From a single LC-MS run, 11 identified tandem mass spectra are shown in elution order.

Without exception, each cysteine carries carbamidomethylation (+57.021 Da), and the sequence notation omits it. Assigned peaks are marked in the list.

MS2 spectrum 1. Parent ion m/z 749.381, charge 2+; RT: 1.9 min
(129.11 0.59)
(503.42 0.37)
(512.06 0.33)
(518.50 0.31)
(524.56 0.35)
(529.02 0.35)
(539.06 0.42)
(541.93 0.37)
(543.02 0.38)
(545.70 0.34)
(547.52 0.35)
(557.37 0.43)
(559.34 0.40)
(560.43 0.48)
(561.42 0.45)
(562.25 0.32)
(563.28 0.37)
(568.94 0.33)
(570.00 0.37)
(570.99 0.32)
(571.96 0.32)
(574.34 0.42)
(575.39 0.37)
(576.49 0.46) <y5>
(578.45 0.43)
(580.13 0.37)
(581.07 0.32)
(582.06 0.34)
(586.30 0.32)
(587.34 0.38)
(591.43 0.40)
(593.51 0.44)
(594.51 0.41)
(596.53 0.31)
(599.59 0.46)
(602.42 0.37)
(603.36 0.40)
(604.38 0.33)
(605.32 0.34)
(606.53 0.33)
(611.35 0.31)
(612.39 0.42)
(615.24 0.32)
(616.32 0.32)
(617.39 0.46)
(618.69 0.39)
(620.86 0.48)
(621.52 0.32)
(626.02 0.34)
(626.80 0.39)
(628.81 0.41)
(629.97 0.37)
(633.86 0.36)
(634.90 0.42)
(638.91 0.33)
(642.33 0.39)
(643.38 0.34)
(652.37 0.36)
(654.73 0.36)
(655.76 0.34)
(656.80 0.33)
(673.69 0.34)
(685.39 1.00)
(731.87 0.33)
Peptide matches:
1. TKQQYVSSEKDGK (good)
Monoisotopic mass: 1496.7471 Da
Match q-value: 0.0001
Neutral mass: 1496.747 Da
Stretches of unproven order: T1-S8, E9-K13

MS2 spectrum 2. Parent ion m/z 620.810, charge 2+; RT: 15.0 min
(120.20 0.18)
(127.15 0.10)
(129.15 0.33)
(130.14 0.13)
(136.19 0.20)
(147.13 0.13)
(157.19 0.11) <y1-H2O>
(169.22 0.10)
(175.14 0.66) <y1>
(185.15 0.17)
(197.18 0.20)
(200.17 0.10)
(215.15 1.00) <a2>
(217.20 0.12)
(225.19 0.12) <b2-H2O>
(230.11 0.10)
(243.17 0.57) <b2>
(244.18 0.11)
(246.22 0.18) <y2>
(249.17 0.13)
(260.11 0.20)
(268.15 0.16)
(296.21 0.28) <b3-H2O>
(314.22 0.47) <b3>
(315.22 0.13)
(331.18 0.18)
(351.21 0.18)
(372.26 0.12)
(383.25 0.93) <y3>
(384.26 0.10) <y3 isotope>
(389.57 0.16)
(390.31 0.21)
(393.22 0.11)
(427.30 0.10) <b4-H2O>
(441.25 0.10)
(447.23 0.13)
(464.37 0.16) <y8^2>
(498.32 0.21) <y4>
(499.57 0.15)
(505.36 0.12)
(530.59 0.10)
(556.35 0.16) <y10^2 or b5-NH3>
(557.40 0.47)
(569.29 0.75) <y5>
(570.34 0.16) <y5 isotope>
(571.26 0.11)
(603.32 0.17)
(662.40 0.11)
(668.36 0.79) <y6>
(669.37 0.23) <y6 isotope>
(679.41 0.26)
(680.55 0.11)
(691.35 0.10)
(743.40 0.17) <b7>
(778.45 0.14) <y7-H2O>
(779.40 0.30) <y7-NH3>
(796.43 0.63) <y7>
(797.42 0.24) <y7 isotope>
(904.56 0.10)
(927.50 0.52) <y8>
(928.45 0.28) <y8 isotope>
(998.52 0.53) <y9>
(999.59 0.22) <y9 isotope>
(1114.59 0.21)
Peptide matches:
1. ELAMQVADHAR (firm)
Monoisotopic mass: 1239.6030 Da
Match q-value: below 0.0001
Neutral mass: 1239.605 Da
Stretches of unproven order: E1-L2

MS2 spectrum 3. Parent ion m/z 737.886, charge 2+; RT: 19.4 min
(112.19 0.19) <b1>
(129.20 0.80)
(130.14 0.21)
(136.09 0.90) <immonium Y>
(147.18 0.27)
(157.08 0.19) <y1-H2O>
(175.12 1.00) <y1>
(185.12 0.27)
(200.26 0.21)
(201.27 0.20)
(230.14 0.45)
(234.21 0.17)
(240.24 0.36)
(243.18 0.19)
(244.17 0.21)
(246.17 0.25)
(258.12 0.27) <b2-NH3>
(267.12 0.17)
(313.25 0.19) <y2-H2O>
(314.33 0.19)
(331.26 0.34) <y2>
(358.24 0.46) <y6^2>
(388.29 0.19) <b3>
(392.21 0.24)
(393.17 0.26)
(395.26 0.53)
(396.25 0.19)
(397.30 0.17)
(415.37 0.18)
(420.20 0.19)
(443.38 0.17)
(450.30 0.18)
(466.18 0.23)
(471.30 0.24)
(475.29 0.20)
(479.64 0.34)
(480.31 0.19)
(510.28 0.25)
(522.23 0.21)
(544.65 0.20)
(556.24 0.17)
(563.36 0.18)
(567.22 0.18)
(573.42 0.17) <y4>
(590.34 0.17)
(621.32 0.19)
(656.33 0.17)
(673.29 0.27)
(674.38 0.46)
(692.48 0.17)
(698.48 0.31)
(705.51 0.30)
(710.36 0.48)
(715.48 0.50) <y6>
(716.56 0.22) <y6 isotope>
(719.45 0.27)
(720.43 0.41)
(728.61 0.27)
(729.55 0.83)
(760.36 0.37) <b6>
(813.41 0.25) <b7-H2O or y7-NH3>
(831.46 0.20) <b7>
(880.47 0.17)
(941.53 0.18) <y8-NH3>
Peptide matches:
1. [Gln->pyro-Glu]-QYIEKDAALERR (firm)
Monoisotopic mass: 1473.7576 Da
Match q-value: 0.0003
Neutral mass: 1473.757 Da
Stretches of unproven order: Y2-I3, E4-D6, L9-E10

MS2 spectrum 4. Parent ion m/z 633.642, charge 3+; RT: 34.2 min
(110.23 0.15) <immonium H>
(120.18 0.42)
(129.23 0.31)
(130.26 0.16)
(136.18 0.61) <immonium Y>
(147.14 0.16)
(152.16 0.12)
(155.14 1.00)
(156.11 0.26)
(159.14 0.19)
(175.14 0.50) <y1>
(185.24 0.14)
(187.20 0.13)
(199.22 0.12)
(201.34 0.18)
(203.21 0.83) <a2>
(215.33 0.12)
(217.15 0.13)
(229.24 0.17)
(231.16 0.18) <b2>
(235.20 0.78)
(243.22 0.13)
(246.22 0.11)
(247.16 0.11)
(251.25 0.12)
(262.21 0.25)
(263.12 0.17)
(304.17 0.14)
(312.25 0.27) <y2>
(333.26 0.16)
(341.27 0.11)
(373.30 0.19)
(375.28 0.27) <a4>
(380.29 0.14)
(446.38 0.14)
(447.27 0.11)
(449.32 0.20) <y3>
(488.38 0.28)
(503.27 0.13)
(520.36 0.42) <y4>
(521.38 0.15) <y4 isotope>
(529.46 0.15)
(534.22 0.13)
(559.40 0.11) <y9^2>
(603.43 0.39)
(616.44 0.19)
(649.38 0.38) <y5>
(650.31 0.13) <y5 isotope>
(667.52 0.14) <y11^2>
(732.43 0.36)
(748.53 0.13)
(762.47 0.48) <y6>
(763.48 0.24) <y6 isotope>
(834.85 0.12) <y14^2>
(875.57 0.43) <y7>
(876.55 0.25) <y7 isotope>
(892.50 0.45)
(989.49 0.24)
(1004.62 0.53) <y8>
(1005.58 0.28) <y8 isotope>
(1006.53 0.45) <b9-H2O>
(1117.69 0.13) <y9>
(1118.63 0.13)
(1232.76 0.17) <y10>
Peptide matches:
1. VMGDYTDIEIIEAHHR (firm)
Monoisotopic mass: 1897.8992 Da
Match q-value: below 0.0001
Neutral mass: 1897.904 Da
Stretches of unproven order: V1-M2, G3-Y5

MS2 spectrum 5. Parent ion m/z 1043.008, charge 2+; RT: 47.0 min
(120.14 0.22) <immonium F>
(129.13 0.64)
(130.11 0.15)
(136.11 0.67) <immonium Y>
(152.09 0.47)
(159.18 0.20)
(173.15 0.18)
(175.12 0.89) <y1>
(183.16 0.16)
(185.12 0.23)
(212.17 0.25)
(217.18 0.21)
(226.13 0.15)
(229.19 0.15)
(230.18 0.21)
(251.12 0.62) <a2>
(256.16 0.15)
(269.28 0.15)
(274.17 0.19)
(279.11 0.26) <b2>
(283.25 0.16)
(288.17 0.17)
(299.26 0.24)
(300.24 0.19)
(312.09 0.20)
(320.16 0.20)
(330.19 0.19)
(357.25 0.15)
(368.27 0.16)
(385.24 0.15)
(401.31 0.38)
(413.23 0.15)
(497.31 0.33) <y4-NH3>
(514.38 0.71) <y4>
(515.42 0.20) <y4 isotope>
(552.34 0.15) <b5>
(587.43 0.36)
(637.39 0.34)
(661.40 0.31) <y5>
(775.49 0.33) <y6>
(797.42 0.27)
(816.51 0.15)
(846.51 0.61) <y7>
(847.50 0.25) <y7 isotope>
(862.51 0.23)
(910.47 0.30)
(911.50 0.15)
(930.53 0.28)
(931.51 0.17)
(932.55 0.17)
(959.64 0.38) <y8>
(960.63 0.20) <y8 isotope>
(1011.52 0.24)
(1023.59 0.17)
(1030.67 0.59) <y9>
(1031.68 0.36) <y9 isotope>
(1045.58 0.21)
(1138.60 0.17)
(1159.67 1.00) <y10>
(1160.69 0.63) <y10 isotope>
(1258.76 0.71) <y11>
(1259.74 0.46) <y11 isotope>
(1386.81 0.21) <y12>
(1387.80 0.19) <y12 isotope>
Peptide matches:
1. DYTDGM[Oxidation]KVEALANFPIER (good)
Monoisotopic mass: 2083.9885 Da
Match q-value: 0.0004
Neutral mass: 2084.001 Da
Stretches of unproven order: D1-Y2, T3-G5, P15-E17

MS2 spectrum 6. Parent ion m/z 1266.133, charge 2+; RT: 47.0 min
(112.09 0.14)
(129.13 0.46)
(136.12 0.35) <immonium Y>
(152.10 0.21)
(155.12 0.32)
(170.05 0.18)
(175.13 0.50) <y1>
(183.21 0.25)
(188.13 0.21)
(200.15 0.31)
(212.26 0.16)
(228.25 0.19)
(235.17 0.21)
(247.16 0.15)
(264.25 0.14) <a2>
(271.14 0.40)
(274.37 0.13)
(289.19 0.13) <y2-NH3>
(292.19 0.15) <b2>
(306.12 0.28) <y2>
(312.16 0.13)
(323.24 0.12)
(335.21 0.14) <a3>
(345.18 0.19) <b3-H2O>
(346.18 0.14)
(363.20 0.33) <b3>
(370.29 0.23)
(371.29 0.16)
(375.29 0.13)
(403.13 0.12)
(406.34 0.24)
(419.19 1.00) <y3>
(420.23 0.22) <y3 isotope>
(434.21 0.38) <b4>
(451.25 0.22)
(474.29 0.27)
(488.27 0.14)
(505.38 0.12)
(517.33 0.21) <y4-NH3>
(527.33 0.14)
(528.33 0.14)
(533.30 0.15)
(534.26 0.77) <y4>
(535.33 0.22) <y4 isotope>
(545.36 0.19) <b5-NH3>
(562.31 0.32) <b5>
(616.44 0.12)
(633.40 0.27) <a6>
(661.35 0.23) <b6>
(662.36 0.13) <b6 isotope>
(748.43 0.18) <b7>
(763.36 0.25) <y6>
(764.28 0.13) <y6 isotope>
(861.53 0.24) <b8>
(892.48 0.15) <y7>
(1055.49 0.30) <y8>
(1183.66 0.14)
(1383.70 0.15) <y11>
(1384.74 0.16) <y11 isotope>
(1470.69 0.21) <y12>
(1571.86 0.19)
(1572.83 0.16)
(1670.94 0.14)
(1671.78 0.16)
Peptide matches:
1. KYAAQVSIVTSSLQYENDDLMR (good)
Monoisotopic mass: 2530.2374 Da
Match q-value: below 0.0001
Neutral mass: 2530.251 Da
Stretches of unproven order: K1-Y2, V9-T10, S12-Q14, N17-D18

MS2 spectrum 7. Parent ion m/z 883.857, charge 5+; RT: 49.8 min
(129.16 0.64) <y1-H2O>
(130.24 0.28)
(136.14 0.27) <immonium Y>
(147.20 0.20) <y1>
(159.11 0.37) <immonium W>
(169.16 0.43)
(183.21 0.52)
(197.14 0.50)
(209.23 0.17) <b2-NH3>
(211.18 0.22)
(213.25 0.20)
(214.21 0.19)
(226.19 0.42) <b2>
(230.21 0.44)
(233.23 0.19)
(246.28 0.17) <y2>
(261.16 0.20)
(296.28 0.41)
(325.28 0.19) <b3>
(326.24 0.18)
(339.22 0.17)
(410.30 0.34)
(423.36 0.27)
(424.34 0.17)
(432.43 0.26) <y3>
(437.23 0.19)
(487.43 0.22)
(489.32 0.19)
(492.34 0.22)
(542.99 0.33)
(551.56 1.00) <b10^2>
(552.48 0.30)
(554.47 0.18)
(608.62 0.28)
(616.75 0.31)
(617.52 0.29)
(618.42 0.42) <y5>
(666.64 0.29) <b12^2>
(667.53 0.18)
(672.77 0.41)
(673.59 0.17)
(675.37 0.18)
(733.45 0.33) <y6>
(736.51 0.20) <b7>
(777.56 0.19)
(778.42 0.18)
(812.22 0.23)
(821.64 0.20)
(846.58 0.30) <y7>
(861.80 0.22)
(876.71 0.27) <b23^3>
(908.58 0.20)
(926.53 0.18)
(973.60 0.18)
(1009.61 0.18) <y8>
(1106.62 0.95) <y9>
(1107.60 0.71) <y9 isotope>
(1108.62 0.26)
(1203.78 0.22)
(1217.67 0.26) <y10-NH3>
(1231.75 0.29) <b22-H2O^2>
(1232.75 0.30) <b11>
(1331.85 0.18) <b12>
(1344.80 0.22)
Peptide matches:
1. KPVVLQAHLDMVPQKNNDTVHDFTKDPIQPYIDGEWVK (good)
Monoisotopic mass: 4414.2420 Da
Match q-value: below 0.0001
Neutral mass: 4414.249 Da
Stretches of unproven order: K1-P2, V4-A7, H8-D10, P13-F23, T24-Q29, G34-E35

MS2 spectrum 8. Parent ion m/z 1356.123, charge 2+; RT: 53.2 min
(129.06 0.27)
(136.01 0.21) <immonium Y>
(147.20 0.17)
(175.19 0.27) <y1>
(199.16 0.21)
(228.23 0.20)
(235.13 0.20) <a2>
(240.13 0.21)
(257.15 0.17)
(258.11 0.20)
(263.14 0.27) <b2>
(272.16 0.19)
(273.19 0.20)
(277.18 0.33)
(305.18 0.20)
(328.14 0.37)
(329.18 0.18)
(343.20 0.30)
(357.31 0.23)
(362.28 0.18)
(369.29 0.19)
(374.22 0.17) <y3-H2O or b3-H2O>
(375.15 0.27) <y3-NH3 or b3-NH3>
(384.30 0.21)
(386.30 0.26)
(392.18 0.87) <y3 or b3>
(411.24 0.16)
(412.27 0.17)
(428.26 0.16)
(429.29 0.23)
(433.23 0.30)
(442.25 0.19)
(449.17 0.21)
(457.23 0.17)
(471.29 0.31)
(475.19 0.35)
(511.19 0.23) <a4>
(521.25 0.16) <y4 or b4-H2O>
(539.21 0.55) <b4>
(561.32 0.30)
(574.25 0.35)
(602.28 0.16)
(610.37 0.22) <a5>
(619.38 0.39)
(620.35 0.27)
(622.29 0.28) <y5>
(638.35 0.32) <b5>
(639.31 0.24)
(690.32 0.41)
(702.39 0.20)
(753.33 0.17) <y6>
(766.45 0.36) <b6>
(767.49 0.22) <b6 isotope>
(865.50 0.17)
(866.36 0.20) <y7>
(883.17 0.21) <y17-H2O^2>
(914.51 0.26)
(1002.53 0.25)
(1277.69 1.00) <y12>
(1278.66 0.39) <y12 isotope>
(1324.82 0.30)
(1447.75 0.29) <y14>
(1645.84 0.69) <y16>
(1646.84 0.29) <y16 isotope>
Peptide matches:
1. DM[Oxidation]EFVQYHPTGLPGSGILMTEGCR (firm)
Monoisotopic mass: 2710.2189 Da
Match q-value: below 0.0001
Neutral mass: 2710.231 Da
Stretches of unproven order: D1-M2, E3-F4, Y7-H8, P9-T10, G11-L12, P13-I17, T20-C23

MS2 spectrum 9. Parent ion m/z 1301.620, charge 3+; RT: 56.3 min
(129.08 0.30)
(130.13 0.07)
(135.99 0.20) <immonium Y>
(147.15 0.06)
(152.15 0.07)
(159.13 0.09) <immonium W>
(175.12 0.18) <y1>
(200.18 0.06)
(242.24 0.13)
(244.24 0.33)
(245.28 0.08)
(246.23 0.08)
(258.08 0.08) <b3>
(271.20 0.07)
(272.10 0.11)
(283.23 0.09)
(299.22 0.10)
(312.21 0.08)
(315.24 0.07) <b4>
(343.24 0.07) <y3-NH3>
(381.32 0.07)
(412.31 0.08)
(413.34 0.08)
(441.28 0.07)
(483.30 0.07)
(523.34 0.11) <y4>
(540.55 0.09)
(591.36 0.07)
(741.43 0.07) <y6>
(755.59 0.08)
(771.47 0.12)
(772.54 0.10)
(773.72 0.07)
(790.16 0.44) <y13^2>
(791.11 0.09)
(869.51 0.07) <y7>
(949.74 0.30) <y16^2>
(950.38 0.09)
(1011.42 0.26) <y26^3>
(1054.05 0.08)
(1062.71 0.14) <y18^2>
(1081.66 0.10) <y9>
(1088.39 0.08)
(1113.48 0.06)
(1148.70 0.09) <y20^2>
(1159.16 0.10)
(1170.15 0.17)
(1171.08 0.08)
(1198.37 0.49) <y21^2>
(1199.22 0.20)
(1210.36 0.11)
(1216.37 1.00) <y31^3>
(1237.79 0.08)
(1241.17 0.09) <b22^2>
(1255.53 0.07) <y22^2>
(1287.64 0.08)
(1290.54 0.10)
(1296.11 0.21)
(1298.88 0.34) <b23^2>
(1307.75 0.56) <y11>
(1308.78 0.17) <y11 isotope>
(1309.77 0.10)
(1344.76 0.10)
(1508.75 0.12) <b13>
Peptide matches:
1. AADGLWEEHRVEDVATPEGFDRDPELVQAFYNAR (firm)
Monoisotopic mass: 3901.8296 Da
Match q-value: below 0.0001
Neutral mass: 3901.838 Da
Stretches of unproven order: A1-D3, L5-E8, H9-E12, A15-T16, P17-E18, G19-D21, P24-E25, L26-V27, A29-F30, Y31-A33

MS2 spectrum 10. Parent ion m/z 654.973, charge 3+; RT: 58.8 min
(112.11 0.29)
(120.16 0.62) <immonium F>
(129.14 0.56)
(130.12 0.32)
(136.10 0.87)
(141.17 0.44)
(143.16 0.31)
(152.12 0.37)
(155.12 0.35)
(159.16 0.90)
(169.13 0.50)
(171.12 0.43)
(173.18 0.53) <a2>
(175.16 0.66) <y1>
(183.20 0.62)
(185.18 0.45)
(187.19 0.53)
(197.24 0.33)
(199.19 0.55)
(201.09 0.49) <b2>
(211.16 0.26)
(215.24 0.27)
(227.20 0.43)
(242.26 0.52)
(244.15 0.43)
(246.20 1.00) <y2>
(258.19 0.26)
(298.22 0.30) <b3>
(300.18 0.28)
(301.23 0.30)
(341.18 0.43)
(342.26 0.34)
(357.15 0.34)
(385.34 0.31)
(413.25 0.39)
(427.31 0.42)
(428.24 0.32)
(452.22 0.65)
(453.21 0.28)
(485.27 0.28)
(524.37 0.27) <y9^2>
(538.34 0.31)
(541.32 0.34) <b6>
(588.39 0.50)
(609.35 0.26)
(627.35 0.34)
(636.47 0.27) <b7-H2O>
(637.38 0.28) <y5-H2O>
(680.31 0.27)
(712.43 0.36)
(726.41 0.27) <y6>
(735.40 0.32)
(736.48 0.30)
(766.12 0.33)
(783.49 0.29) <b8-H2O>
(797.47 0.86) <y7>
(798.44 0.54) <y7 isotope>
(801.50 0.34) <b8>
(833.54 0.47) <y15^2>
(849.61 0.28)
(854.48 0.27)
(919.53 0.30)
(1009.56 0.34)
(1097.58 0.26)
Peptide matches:
1. EAPAGDIM[Oxidation]DHIAAFFDAR (firm)
Monoisotopic mass: 1961.8942 Da
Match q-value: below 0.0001
Neutral mass: 1961.897 Da
Stretches of unproven order: E1-A2, A4-D6, I7-M8, H10-I11, A13-D16

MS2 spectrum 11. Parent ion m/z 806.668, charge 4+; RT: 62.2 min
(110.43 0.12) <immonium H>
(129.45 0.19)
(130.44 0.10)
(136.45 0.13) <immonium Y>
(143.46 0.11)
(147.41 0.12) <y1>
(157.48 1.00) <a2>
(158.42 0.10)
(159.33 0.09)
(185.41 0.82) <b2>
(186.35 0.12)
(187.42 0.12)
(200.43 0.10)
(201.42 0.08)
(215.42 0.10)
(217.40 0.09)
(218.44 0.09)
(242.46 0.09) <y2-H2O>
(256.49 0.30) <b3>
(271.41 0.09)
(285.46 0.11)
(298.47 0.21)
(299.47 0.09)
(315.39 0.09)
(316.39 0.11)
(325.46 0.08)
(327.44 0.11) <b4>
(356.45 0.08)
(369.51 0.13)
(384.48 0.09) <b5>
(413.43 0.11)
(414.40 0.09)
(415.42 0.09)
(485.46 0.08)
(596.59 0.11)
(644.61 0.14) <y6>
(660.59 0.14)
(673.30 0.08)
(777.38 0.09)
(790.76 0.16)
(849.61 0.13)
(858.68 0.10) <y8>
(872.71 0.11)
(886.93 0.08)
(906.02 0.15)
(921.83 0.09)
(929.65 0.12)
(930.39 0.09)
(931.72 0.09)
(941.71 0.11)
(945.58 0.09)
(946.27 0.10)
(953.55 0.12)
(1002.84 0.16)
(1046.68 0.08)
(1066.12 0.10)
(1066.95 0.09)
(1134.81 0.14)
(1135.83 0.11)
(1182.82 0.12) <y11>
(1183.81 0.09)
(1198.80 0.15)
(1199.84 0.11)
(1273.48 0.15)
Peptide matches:
1. ALAAGADVVHFDVM[Oxidation]DNHYVPNLTIGPMVLK (good)
Monoisotopic mass: 3222.6206 Da
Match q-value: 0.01
Neutral mass: 3222.643 Da
Stretches of unproven order: A1-L2, A6-V19, P20-L22, T23-I24, G25-L29

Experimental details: The sample is from Escherichia coli. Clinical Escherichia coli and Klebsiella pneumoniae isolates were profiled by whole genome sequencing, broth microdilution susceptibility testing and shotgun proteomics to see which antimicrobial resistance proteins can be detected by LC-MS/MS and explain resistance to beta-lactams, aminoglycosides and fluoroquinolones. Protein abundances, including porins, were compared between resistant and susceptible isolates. Overnight Mueller-Hinton II broth cultures pelleted; lysis in deoxycholate buffer with heat and sonication, reduction, alkylation, acetone precipitation, trypsin digestion; nano-LC C18 90-min gradient, Orbitrap Fusion Lumos DDA, HCD with ion trap MS/MS. Sample details: material: cell pellet; medium: Mueller-Hinton II broth; time: overnight culture. Proteolytic enzyme: trypsin. These are HCD spectra acquired on Orbitrap Fusion Lumos. Expect fragment mass errors of up to 0.5 m/z.